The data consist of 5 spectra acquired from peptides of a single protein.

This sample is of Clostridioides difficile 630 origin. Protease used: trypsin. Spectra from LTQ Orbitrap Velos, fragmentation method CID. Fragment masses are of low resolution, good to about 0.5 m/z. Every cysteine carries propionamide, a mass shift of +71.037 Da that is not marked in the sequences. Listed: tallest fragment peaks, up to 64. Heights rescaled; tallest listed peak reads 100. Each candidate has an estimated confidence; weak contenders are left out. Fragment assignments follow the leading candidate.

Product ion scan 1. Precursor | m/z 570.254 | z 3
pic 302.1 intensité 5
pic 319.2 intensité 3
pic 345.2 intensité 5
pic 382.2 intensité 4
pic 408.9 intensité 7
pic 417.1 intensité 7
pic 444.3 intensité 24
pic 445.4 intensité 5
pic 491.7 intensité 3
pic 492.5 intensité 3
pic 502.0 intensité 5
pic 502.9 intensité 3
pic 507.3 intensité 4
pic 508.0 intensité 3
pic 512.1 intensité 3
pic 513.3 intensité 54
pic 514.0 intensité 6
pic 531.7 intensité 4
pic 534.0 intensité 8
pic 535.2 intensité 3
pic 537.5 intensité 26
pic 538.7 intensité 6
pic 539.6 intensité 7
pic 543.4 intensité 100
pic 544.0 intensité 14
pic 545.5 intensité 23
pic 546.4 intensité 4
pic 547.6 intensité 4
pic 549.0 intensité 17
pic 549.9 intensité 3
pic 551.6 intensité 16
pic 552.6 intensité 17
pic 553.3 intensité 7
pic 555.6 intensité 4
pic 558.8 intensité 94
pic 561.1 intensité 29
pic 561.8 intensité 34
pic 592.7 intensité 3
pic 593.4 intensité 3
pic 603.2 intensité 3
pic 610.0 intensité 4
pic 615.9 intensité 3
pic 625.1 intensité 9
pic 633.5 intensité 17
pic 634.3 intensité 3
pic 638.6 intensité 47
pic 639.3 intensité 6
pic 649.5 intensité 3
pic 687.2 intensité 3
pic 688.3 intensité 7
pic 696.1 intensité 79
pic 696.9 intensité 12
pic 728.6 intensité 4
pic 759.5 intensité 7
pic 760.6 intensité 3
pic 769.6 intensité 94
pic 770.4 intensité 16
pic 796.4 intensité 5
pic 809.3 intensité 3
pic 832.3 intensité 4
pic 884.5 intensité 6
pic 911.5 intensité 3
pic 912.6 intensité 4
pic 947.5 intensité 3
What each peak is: 319.2: b(3), 408.9: y(7)++, 444.3: y(4), 445.4: y(4) 13C, 513.3: y(13)+++, 545.5: y(9)++, 551.6: y(14)+++, 633.5: b(11)++, 638.6: y(11)++, 688.3: y(6), 696.1: y(12)++, 769.6: y(13)++
Match: GNM(ox)DGESWKEDPLSK
Est. probability: 99%
Competing matches: n/a

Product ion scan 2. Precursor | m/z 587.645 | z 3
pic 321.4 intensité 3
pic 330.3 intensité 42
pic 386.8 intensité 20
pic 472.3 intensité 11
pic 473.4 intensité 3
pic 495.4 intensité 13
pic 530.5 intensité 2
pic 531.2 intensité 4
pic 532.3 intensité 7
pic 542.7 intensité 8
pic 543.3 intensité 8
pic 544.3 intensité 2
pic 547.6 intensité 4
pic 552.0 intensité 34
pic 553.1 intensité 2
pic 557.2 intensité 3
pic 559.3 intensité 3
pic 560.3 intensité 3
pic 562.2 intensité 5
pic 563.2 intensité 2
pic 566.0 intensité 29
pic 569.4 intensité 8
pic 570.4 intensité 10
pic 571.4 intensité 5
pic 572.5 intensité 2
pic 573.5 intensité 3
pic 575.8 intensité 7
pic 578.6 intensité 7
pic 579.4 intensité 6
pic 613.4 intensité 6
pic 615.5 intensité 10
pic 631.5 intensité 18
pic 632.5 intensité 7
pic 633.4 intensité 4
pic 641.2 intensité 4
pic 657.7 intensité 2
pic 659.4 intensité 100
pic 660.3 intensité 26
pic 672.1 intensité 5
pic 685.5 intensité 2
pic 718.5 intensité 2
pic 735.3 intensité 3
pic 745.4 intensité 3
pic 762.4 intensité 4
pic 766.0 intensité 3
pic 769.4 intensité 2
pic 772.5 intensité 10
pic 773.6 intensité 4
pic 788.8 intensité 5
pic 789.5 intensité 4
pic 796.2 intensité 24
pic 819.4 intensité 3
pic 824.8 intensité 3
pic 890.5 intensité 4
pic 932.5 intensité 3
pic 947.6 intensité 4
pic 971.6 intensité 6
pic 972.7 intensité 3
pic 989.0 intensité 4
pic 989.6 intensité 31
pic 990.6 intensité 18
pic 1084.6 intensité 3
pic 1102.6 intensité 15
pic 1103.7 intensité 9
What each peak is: 330.3: y(6)++, 386.8: y(7)++, 495.4: b(10)++, 532.3: b(5), 552.0: b(11)++, 566.0: y(11)++, 613.4: b(6)-H2O, 615.5: y(12)++, 631.5: b(6), 632.5: b(6) 13C, 659.4: y(6), 660.3: y(6) 13C, 718.5: b(7), 745.4: y(14)++, 772.5: y(7), 773.6: y(7) 13C, 796.2: y(15)++, 890.5: b(9), 971.6: b(10)-H2O, 972.7: b(10)-H2O 13C, 989.6: b(10), 990.6: b(10) 13C, 1084.6: b(11)-H2O, 1102.6: b(11), 1103.7: b(11) 13C
Match: AVTFLVSDGVLPSNEGR
Est. probability: 99%
Competing matches: n/a

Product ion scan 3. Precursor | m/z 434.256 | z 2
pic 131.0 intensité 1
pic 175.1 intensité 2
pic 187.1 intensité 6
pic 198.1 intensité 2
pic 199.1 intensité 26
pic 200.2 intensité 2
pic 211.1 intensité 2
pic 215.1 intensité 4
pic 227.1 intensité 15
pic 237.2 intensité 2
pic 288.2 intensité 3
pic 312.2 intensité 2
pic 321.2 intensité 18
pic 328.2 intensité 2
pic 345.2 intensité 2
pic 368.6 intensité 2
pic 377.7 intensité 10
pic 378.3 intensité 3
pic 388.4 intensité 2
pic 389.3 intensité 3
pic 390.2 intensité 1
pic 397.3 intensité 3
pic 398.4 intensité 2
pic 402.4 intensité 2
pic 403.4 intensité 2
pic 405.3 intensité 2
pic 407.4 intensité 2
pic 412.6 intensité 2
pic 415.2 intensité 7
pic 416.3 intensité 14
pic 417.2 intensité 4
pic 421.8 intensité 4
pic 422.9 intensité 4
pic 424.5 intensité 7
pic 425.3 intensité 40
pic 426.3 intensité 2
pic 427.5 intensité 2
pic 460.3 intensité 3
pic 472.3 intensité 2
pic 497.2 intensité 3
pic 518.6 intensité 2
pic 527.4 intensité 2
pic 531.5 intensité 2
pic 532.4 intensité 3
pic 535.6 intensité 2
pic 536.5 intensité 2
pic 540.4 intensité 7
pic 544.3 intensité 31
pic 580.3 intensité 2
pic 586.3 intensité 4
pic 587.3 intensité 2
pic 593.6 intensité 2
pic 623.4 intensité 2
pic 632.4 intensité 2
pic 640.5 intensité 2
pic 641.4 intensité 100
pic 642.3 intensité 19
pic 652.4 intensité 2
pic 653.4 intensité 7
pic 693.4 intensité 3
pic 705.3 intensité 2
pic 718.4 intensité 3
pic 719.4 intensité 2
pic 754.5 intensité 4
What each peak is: 175.1: y(1), 199.1: a(2), 227.1: b(2), 288.2: y(2), 321.2: y(5)++, 328.2: b(3), 377.7: y(6)++, 540.4: y(4), 623.4: y(5)-H2O, 641.4: y(5), 642.3: y(5) 13C, 693.4: b(6), 754.5: y(6)
Match: IITDHIR
Est. probability: 99%
Competing matches: n/a

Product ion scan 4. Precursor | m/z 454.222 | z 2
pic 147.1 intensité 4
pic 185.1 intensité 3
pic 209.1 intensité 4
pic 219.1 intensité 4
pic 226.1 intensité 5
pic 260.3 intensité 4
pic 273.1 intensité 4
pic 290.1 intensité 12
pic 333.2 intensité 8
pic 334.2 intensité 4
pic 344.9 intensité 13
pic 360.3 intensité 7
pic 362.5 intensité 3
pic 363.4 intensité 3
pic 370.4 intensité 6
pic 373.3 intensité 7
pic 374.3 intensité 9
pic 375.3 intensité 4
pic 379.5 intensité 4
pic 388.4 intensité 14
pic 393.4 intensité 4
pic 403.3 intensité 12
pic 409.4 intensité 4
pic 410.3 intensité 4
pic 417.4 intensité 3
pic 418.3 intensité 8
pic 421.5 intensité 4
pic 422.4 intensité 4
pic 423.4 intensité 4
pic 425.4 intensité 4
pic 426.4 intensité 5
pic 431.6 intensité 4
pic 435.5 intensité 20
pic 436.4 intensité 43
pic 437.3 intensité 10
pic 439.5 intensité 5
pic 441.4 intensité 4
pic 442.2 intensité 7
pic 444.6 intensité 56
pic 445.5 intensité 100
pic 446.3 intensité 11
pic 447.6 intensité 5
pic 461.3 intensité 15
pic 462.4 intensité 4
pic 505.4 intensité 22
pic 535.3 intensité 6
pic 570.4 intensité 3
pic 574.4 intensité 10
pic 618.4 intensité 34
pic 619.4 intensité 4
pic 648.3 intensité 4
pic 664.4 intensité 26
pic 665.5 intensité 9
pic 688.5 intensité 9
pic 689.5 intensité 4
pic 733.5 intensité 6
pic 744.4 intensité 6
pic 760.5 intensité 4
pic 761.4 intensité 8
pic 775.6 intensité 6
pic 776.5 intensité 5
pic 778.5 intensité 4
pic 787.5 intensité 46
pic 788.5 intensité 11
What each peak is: 260.3: y(2), 290.1: b(2), 374.3: y(3), 403.3: b(3), 445.5: parent-H2O++, 505.4: y(4), 618.4: y(5), 619.4: y(5) 13C, 648.3: b(5), 733.5: y(6), 744.4: b(6)-NH3, 761.4: b(6)
Match: CDIMNIK
Est. probability: 99%
Competing matches: n/a

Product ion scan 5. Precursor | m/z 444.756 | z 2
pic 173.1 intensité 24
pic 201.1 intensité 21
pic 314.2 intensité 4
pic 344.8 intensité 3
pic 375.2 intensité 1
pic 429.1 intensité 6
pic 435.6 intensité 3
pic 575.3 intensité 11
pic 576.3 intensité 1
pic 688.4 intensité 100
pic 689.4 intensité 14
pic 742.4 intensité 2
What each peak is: 173.1: a(2), 201.1: b(2), 314.2: b(3), 344.8: y(6)++, 375.2: y(3), 429.1: y(4)-NH3, 435.6: parent-H2O++, 575.3: y(5), 576.3: y(5) 13C, 688.4: y(6), 689.4: y(6) 13C, 742.4: b(7)
Match: SILEAVEK
Est. probability: 99%
Competing matches: n/a

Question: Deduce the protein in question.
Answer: Alanine--tRNA ligase (alaS, Q18BE7).

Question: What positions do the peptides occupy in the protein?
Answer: SILEAVEK (250-257), IITDHIR (275-281), AVTFLVSDGVLPSNEGR (282-298), GNMDGESWKEDPLSK (436-450), CDIMNIK (630-636).

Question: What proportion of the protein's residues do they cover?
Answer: Coverage by residue: 54 of 879 (6%).